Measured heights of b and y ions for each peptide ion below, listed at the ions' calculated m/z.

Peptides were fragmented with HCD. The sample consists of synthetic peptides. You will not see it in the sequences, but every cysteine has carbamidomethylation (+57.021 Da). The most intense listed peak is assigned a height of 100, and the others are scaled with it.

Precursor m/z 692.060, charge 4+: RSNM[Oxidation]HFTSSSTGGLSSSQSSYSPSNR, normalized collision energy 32
175.119(9) = y1
237.127(9) = y4^2+
321.642(5) = b5^2+
376.194(5) = y3
395.177(3) = b6^2+
445.701(5) = b7^2+
473.247(46) = y4
489.217(5) = b8^2+
505.219(5) = b4
522.904(5) = b15^3+
532.733(4) = b9^2+
560.279(54) = y5
576.249(5) = b10^2+
626.772(5) = b11^2+
642.278(11) = b5
643.784(2) = y12^2+
655.283(9) = b12^2+
683.794(100) = b13^2+
723.342(40) = y6
740.336(42) = b14^2+
783.852(17) = b15^2+
789.346(7) = b6
807.871(2) = y16^2+
810.374(42) = y7
827.368(3) = b16^2+
870.884(4) = b17^2+
890.394(5) = b7
897.406(56) = y8
934.913(2) = b18^2+
938.419(3) = y19^2+
977.426(3) = b8
978.429(3) = b19^2+
1025.465(10) = y9
1062.477(2) = y21^2+
1064.458(4) = b9
1112.497(7) = y10
1199.529(4) = y11
1286.561(2) = y12

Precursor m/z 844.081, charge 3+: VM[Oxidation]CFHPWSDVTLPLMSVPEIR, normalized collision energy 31
175.119(8) = y1
247.111(2) = b2
288.203(12) = y2
514.298(31) = y4
521.292(14) = y9^2+
531.220(3) = b8^2+
588.734(17) = b9^2+
613.367(11) = y5
688.792(3) = b11^2+
691.269(9) = b5
700.399(29) = y6
831.439(41) = y7
944.523(16) = y8
1041.576(100) = y9
1154.660(4) = y10
1176.460(10) = b9
1255.708(2) = y11
1275.529(4) = b10
1376.576(4) = b11
1489.660(12) = b12

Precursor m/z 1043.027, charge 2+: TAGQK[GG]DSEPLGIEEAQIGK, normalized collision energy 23
204.134(19) = y2
317.218(13) = y3
358.172(5) = b4
445.277(9) = y4
516.314(12) = y5
600.310(25) = b5
645.357(11) = y6
715.337(16) = b6
774.399(26) = y7
802.369(10) = b7
864.444(21) = y15^2+
884.921(11) = b16^2+
928.473(7) = y16^2+
931.412(80) = b8
941.463(20) = b17^2+
944.505(25) = y9
956.984(71) = y17^2+
969.974(10) = b18^2+
1154.642(100) = y11
1283.684(10) = y12
1311.654(25) = b12
1370.716(16) = y13
1485.743(29) = y14

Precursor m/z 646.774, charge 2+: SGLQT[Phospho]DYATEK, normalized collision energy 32
145.061(20) = b2
147.113(77) = y1
258.145(97) = b3
276.155(24) = y2
377.203(87) = y3
386.203(19) = b4
448.240(72) = y4
518.205(23) = y8^2+
574.747(19) = y9^2+
611.304(100) = y5
726.330(77) = y6
907.344(16) = y7

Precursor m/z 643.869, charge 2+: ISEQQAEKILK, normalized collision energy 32
147.113(57) = y1
201.123(33) = b2
260.197(49) = y2
373.281(14) = y3
458.225(13) = b4
479.290(17) = y8^2+
501.376(26) = y4
543.811(23) = y9^2+
586.283(8) = b5
587.327(100) = y10^2+
630.419(23) = y5
657.320(8) = b6
701.456(58) = y6
786.363(11) = b7
829.514(57) = y7
914.458(33) = b8
957.573(36) = y8
1027.542(44) = b9
1086.615(40) = y9
1140.626(16) = b10
1173.647(48) = y10

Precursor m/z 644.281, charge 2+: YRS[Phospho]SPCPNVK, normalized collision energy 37
147.113(64) = y1
246.181(46) = y2
320.172(28) = b2
360.224(10) = y3
416.146(7) = b6^2+
457.277(61) = y4
464.673(3) = b7^2+
487.170(13) = b3
521.694(6) = b8^2+
571.228(4) = b9^2+
574.202(5) = b4
617.308(8) = y5
671.255(4) = b5
714.360(17) = y6
801.392(13) = y7
831.286(100) = b6
968.391(3) = y8
1042.381(52) = b8
1141.450(7) = b9

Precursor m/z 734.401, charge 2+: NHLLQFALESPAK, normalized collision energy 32
147.113(11) = y1
218.150(6) = y2
252.109(100) = b2
315.203(34) = y3
365.193(54) = b3
402.235(30) = y4
412.724(2) = b7^2+
469.266(1) = b8^2+
478.277(14) = b4
531.277(8) = y5
606.336(8) = b5
644.361(9) = y6
677.380(10) = y12^2+
715.398(11) = y7
753.404(5) = b6
824.441(9) = b7
862.467(17) = y8
937.525(3) = b8
990.525(20) = y9
1066.568(4) = b9
1103.609(40) = y10
1153.600(3) = b10
1216.694(30) = y11

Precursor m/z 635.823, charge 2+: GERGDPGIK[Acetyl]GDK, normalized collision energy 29
147.113(10) = y1
262.140(6) = y2
319.161(19) = y3
476.746(4) = b9^2+
489.267(20) = y4
505.257(1) = b10^2+
515.221(100) = b5
542.791(8) = y10^2+
602.351(1) = y5
669.295(4) = b7
756.425(81) = y7
782.379(18) = b8
928.473(3) = y9
952.485(17) = b9
1009.506(4) = b10
1124.533(14) = b11